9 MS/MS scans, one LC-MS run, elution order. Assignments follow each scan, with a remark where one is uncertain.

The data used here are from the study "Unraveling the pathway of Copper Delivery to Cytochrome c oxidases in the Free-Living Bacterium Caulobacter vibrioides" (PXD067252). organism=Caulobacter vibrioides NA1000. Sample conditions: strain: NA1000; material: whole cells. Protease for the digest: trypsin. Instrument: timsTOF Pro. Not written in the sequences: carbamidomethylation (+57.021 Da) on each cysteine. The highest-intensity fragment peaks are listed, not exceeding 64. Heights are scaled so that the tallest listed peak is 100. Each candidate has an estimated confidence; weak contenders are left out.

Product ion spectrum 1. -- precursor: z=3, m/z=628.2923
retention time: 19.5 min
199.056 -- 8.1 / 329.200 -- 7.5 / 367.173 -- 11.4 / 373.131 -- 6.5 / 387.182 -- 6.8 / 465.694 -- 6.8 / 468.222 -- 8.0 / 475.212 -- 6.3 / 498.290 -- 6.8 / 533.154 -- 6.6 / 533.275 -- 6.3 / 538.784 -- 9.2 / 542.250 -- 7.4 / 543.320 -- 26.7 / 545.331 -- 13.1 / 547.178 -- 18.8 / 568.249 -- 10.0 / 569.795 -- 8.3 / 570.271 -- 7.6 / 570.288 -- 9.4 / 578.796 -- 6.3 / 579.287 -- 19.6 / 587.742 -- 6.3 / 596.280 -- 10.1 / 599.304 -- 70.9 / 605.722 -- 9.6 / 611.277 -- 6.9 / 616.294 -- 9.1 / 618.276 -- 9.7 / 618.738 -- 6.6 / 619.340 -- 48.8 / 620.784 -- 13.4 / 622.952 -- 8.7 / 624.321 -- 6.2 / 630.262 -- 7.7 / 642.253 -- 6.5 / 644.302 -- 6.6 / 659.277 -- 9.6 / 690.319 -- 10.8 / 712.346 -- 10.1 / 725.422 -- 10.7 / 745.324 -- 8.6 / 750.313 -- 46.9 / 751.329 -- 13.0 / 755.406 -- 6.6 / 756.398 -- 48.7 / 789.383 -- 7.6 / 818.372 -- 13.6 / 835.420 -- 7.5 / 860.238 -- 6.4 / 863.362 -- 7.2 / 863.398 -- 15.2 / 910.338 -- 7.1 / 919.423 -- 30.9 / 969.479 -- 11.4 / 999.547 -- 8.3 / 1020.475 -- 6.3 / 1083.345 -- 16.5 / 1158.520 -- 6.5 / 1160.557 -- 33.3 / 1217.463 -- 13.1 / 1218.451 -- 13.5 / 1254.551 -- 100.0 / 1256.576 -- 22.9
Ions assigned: y(5) 690.319, y(7) 818.372, y(8) 919.423, y(9) 1020.475, b(7) 750.313, b(8) 863.398
Peptide call: RDGYGSNLTTGAEHYNK
Assignment confidence: strong
Modified residues: none
Molecular formula: C79H119N25O29
Cleavages seen: 5 of 16

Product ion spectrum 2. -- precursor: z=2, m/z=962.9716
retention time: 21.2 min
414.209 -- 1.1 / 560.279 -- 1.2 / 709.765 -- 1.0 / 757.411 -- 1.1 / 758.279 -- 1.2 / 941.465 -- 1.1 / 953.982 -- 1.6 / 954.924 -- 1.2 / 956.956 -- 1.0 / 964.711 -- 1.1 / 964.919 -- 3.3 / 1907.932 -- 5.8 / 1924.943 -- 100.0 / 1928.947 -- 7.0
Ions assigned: y(5) 560.279, b(3) 414.209, p-H2O²⁺ 953.982, p 1924.943
Peptide call: QRETLQACVAHAQEAGR
Assignment confidence: weak

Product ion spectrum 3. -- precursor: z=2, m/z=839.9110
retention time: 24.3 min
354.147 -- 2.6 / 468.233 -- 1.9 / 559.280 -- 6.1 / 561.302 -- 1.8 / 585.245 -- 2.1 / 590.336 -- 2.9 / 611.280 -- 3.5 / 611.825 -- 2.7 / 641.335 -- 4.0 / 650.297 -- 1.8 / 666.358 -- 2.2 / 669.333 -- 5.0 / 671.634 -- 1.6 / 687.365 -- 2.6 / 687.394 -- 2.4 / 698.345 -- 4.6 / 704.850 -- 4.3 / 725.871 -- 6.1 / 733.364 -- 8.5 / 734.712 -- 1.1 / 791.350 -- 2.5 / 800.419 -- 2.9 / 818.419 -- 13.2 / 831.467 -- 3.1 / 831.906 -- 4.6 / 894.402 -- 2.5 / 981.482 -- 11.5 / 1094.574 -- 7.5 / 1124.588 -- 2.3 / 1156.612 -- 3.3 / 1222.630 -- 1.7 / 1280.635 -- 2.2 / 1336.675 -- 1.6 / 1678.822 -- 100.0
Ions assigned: y(5) 559.280, y(6) 687.365, y(7) 818.419, y(8) 981.482, y(9) 1094.574, y(10) 1222.630, y(10)²⁺ 611.825, y(12) 1336.675, b(8) 698.345, y(7)-H2O 800.419, p 1678.822
Peptide call: VDGAGGQLYMKPDTAR
Assignment confidence: strong
Modified residues: none
Molecular formula: C71H115N21O24S
Cleavages seen: 7 of 15

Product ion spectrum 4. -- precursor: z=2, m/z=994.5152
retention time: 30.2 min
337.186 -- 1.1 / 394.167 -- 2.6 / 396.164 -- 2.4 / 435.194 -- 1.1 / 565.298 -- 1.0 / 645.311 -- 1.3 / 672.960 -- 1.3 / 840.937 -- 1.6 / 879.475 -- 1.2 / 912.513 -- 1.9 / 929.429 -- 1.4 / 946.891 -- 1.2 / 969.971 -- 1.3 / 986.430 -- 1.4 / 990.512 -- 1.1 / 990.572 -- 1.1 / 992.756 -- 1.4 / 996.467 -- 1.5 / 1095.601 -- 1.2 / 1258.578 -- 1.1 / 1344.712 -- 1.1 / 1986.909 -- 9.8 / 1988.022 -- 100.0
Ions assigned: y(5) 565.298, y(13) 1344.712, y(16)²⁺ 879.475, b(3) 394.167, b(8) 929.429, p 1988.022
Peptide call: TEYLHVDAAGRPLSPAYK
Assignment confidence: strong
Modified residues: none
Molecular formula: C90H138N24O27
Cleavages seen: 5 of 17

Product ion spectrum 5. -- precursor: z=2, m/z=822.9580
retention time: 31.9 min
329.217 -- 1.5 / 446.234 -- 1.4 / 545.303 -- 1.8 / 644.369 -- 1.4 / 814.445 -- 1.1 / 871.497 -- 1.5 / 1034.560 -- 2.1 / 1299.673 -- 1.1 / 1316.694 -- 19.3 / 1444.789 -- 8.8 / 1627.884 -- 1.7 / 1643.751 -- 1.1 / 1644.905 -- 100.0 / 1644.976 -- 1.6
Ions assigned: y(4) 446.234, y(5) 545.303, y(6) 644.369, y(8) 871.497, y(9) 1034.560, y(12) 1316.694, y(13) 1444.789, b(3) 329.217, y(12)-NH3 1299.673, p-NH3²⁺ 814.445, p 1644.905
Peptide call: SLKPGQYNLVVEAAR
Assignment confidence: very strong
Modified residues: none
Molecular formula: C73H121N21O22
Cleavages seen: 7 of 14

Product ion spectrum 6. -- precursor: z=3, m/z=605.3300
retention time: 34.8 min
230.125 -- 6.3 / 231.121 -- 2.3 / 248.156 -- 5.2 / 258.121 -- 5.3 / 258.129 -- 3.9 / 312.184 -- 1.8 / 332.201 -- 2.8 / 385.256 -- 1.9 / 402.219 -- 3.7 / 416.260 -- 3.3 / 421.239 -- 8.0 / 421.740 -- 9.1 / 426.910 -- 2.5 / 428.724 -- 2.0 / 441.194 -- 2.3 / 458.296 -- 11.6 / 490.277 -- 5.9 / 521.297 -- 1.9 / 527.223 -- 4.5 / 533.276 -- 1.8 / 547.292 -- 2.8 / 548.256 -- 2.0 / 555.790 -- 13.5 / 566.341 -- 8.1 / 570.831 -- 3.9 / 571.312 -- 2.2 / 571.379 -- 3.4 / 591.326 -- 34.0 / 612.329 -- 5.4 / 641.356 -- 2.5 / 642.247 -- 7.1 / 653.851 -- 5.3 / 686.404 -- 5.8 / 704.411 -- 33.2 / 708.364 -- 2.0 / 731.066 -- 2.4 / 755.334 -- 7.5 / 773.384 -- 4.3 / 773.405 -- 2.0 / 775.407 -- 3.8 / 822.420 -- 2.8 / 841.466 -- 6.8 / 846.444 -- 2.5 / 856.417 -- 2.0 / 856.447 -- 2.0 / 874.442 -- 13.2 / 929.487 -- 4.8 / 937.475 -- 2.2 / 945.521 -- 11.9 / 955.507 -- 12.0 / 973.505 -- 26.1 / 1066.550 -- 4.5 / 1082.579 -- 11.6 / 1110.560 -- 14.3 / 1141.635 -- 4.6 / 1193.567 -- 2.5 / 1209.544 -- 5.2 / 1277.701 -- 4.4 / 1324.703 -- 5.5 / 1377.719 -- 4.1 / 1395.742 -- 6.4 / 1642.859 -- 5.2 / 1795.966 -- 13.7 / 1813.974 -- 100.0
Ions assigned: y(5) 591.326, y(6) 704.411, y(7) 841.466, y(7)²⁺ 421.239, y(9)²⁺ 521.297, b(4) 490.277, b(7) 773.384, b(8) 874.442, b(9) 973.505, b(10) 1110.560, b(10)²⁺ 555.790, b(11)²⁺ 612.329, b(12) 1324.703, b(13) 1395.742, y(3)-NH3 402.219, y(6)-H2O 686.404, b(8)-H2O 856.417, b(8)-H2O²⁺ 428.724, b(9)-H2O 955.507, b(12)-H2O²⁺ 653.851, b(13)-H2O 1377.719, a(8) 846.444, a(10) 1082.579, p 1813.974
Peptide call: GIYRPGETVHLTAMIR
Assignment confidence: very strong
Modified residues: none
Molecular formula: C80H132N24O22S
Cleavages seen: 8 of 15

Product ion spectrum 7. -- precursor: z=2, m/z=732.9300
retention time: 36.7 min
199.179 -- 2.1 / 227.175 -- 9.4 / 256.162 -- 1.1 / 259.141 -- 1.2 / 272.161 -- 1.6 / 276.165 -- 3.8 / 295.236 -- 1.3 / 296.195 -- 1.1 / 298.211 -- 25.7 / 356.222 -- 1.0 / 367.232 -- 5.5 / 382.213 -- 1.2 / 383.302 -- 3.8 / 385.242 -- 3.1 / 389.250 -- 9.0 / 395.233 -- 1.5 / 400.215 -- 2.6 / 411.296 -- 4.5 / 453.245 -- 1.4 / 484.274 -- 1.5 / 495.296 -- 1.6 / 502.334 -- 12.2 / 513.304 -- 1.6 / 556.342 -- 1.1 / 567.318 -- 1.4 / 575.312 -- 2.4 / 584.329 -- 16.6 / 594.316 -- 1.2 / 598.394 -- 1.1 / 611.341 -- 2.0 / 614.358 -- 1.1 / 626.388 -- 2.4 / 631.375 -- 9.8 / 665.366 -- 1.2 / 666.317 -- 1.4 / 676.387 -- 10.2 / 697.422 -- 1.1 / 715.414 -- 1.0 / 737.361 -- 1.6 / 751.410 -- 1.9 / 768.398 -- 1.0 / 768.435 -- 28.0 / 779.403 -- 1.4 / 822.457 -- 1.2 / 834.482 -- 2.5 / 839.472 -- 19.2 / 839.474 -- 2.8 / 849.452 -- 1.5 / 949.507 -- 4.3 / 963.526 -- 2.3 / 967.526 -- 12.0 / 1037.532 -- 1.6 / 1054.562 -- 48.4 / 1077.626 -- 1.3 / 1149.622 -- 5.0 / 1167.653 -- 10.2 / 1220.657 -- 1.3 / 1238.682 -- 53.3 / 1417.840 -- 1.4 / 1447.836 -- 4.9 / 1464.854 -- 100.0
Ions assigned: y(2) 276.165, y(3) 389.250, y(4) 502.334, y(5) 631.375, y(6) 768.435, y(7) 839.474, y(8) 967.526, y(8)²⁺ 484.274, y(9) 1054.562, y(10) 1167.653, y(10)²⁺ 584.329, y(11) 1238.682, y(12)²⁺ 676.387, b(2) 227.175, b(3) 298.211, b(4) 411.296, b(6) 626.388, b(7) 697.422, b(8) 834.482, b(9) 963.526, y(2)-NH3 259.141, y(6)-NH3 751.410, y(9)-NH3 1037.532, a(2) 199.179, a(4) 383.302, a(6) 598.394, p 1464.854, ALS internal 272.161, LALS internal 385.242
Peptide call: ILALSQAHELLTR
Assignment confidence: very strong
Modified residues: none
Molecular formula: C65H113N19O19
Cleavages seen: 11 of 12

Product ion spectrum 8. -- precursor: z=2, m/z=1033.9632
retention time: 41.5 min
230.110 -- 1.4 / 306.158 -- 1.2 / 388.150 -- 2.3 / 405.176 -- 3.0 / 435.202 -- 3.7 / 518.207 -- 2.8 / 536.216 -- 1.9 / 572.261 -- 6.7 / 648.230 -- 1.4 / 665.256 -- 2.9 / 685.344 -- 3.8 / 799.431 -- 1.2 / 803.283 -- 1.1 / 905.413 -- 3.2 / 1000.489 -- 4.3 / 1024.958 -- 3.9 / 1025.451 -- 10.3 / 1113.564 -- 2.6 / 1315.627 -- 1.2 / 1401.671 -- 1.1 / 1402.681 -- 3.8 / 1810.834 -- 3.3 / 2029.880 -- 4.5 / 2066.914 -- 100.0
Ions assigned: y(2) 306.158, y(3) 435.202, y(4) 572.261, y(5) 685.344, y(8) 1000.489, y(9) 1113.564, y(11) 1315.627, y(12) 1402.681, y(15)²⁺ 905.413, b(3) 405.176, b(4) 536.216, b(5) 665.256, b(3)-NH3 388.150, b(4)-H2O 518.207, b(5)-NH3 648.230, a(2) 230.110, p-H2O²⁺ 1024.958, p-NH3²⁺ 1025.451, p 2066.914
Peptide call: QEFMESSDLSDIIHEMR
Assignment confidence: very strong
Modified residues: none
Molecular formula: C86H135N23O32S2
Cleavages seen: 11 of 16

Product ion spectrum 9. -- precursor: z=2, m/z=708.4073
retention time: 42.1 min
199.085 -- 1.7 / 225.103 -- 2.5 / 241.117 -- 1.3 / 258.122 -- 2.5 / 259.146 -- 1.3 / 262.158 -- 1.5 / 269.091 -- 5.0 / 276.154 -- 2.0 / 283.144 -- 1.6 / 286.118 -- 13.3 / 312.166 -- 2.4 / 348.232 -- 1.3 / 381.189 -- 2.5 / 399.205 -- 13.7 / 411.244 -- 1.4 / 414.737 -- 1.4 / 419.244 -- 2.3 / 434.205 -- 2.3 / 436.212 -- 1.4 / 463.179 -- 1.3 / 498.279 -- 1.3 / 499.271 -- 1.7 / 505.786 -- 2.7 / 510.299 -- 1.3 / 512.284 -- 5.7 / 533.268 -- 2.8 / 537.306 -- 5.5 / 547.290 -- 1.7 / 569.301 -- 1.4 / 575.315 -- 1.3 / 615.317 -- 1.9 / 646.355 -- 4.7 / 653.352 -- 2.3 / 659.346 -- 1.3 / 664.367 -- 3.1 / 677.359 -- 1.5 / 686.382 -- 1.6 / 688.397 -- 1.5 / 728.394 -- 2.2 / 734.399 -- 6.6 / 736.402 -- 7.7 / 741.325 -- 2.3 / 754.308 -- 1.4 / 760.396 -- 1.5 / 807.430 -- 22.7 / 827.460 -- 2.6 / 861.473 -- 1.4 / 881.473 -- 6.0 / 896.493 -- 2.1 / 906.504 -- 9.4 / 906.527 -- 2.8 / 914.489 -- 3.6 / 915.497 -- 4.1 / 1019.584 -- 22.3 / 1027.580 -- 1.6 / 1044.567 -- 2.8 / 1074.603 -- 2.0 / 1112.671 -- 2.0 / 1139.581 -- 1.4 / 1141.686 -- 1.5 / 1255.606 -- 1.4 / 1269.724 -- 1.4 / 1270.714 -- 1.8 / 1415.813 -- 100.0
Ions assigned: y(2) 276.154, b(5) 615.317, b(6) 728.394, b(7) 827.460, b(8) 914.489, b(9) 1027.580, b(11) 1269.724, b(8)-H2O 896.493, b(9)-NH3²⁺ 505.786, p 1415.813, b(8) iso1 915.497
Peptide call: SLREEIVSLLEK
Assignment confidence: strong
Modified residues: none
Molecular formula: C62H110N16O21
Cleavages seen: 7 of 11